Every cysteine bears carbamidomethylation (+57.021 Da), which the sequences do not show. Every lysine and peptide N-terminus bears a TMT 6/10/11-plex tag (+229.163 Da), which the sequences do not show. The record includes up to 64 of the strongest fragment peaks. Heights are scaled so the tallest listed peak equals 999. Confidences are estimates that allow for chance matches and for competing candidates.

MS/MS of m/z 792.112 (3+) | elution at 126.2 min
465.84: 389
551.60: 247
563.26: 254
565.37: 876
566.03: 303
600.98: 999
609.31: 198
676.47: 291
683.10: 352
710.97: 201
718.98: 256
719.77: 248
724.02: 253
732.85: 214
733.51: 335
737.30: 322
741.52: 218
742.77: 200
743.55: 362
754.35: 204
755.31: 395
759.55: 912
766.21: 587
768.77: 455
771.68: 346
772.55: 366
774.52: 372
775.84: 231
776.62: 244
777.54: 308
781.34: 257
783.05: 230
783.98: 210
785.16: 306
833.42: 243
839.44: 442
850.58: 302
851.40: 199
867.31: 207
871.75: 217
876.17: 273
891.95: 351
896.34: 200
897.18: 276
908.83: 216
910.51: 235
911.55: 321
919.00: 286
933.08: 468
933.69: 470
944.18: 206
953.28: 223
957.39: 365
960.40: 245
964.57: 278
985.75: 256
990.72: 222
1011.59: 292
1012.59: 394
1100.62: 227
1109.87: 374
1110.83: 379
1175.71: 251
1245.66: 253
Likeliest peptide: TKLEAQAYTAYLSGMLR 0.99
Formula: C101[13C]8H178N24[15N]2O30S; Theoretical neutral mass: 2373.3132 Da; Matched intensity: 25%; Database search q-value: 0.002; Protein match: Signal recognition particle subunit SRP68 (SRP68, Q9UHB9); Position in protein: 182-198; Taxon: Homo sapiens; Neutral mass: 2373.314 Da; Order not fixed by the main ion series: T1-E4, A5-Q6, S13-L16
Fragment assignments: 563.26 [y5], 676.47 [y6], 839.44 [y7], 910.51 [y8], 1011.59 [y9], 1245.66 [y11], 465.84 [b4²⁺], 565.37 [b6²⁺], 600.98 [b7²⁺], 732.85 [b9²⁺], 768.77 [b10²⁺], 1100.62 [b16²⁺], 724.02 [b9-H2O²⁺]

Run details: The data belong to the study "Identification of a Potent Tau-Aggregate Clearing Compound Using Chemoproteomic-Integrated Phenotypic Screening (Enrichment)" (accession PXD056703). organism=Homo sapiens. The sample: strain: SH-SY5Y; material: cell lysate; extract: streptavidin enrichment of probe-labelled proteins. Proteolysis: trypsin. Tandem mass spectra were obtained on Orbitrap Fusion Lumos by means of CID fragmentation. MS2 resolution: low (0.5 m/z tolerance).